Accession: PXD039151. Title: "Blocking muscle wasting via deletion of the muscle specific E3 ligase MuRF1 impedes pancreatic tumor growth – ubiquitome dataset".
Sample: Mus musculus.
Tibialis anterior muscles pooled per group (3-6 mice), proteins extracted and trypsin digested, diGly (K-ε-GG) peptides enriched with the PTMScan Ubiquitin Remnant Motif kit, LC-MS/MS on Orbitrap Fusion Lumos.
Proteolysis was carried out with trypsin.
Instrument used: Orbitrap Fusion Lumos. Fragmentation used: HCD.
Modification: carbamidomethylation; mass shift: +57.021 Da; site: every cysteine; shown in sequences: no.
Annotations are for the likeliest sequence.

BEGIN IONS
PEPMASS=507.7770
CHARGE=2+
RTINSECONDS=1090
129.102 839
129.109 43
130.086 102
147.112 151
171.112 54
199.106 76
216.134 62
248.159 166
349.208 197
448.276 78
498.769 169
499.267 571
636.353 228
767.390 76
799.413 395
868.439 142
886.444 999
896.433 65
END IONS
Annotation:
ion	m/z
y1 +K	147.11
y2 +T	248.16
y3 +T	349.21
y4 +V	448.28
y6 +ST	636.35
y7 +Y	799.41
y8 +S	886.44
b2 +KS	216.13
b7	767.39
b8 +T	868.44
y1-H2O	129.10
y1-NH3	130.09
b2-NH3	199.11
prec-H2O^2	498.77
prec-NH3^2	499.27
Peptide call: KSYSTVTTK (confidence 99%)
Mods: none
Error: +0.1 ppm
Bond coverage: 7 of 8
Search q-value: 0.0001
Observed mass: 1013.539 Da